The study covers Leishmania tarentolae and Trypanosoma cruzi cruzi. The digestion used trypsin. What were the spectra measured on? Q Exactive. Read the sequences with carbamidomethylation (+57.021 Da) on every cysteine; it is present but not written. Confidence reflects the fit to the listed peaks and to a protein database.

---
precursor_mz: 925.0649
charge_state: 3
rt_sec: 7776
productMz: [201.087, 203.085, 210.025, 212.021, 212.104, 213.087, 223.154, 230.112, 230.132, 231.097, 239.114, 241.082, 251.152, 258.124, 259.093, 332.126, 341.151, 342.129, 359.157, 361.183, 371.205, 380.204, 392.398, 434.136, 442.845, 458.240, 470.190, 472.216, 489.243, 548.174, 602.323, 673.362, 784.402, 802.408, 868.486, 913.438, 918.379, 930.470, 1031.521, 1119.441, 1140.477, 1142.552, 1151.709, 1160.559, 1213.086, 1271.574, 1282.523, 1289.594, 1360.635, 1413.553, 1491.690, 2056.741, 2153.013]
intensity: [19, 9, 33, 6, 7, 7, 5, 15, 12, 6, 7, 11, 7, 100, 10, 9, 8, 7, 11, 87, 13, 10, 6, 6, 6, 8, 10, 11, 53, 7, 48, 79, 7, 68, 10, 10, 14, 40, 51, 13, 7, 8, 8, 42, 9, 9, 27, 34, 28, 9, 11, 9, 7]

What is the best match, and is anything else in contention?
AWISDCGQSGGYMAEETQEALQGER
Match confidence: 0.99

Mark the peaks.
361.183: y3
489.243: y4
602.323: y5
673.362: y6
802.408: y7
930.470: y8
1031.521: y9
1160.559: y10
1289.594: y11
1360.635: y12
1491.690: y13
258.124: b2
371.205: b3
458.240: b4
918.379: b8
1119.441: b11
1282.523: b12
1413.553: b13
472.216: y4-NH3
784.402: y7-H2O
913.438: y8-NH3
1142.552: y10-H2O
1271.574: y11-H2O
230.132: a2
201.087: internal AE
203.085: internal MA
212.104: internal TQ-H2O
213.087: internal ET-H2O
230.112: internal TQ
231.097: internal ET
241.082: internal EE-H2O
259.093: internal EE
332.126: internal MAE
359.157: internal ETQ